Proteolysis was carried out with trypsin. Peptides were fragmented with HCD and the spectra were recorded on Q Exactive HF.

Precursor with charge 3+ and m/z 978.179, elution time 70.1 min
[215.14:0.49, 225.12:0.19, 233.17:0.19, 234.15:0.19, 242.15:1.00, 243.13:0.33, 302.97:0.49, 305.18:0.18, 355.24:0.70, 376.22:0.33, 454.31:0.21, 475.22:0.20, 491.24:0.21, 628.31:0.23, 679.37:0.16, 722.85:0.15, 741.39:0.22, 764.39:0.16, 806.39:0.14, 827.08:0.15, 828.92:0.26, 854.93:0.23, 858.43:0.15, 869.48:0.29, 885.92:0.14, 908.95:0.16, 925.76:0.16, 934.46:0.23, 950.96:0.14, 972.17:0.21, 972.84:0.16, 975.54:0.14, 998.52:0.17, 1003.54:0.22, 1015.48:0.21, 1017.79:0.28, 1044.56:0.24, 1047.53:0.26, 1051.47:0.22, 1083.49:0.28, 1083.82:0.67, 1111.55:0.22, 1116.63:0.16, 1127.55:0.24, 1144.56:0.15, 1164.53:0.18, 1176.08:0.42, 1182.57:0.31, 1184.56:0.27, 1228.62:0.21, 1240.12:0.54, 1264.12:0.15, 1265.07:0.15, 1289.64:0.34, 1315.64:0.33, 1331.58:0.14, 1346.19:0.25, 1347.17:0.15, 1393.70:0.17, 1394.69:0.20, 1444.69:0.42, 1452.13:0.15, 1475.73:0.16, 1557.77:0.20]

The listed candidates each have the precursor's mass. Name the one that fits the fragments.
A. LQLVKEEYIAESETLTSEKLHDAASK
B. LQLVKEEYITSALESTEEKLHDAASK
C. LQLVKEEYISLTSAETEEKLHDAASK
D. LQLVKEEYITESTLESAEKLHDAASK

The answer is B.

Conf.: confident
Marked peaks: 234.15 (y2 +SK), 305.18 (y3 +A), 376.22 (y4 +A), 491.24 (y5 +D), 628.31 (y6 +H), 741.39 (y7 +L), 869.48 (y8 +K), 998.52 (y9 +E), 1127.55 (y10 +E), 1228.62 (y11 +T), 1315.64 (y12 +S), 1444.69 (y13 +E), 722.85 (y13^2), 1557.77 (y14 +L), 858.43 (y16^2 +SA), 908.95 (y17^2 +T), 1111.55 (y20^2 +EYI), 1176.08 (y21^2 +E), 1240.12 (y22^2 +K), 1289.64 (y23^2 +V), 1346.19 (y24^2 +L), 242.15 (b2 +LQ), 355.24 (b3 +L), 454.31 (b4 +V), 1003.54 (b8), 1116.63 (b9 +I), 1393.70 (b25^2), 806.39 (y15-NH3^2), 225.12 (b2-NH3), 679.37 (b12-H2O^2), 972.17 (prec-H2O^3), 215.14 (int IT), 243.13 (int LE)